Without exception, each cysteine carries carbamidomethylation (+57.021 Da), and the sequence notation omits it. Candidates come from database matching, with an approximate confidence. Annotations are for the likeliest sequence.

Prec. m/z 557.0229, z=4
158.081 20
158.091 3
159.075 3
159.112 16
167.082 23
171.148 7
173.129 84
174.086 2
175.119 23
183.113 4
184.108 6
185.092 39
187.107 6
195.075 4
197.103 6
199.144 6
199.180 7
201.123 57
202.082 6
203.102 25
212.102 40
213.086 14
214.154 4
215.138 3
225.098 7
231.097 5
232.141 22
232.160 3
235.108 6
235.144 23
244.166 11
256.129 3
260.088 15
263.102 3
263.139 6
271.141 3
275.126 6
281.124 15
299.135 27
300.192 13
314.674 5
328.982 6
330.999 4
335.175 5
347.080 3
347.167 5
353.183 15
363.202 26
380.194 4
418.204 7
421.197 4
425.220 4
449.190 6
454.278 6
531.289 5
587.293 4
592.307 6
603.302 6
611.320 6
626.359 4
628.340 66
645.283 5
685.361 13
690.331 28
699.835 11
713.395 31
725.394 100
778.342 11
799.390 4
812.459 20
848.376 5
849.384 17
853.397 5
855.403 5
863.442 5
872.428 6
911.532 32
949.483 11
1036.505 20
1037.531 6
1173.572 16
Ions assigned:
y6	725.394
y5	628.340
y12-H2O^2	690.331
internal PNS	299.135
y6^2	363.202
a2	203.102
y1	175.119
y10	1173.572
internal PNS-H2O	281.124
b2-H2O	213.086
internal VSI	300.192
y8	949.483
y3	418.204
y5-NH3	611.320
internal SHHS	449.190
y5^2	314.674
b2	231.097
y4	531.289
y10^2	587.293
y14^2	799.390
y1-NH3	158.091
Best match: ETPNSVSISHHSSHPPLNER
How sure: near certain
Not ruled out: none close
Modifications: none; Formula: C93H145N31O33; Theoretical neutral mass: 2224.0621 Da; Intensity explained: 36%; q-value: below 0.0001; Neutral mass: 2224.062 Da

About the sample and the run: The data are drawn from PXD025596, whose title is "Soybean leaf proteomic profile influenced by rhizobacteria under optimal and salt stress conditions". Source organism: Glycine max. Sample conditions: material: leaf; setting: growth chamber, vermiculite; time: 28 days after planting. Cleaved with trypsin. The spectra were recorded on Q Exactive HF.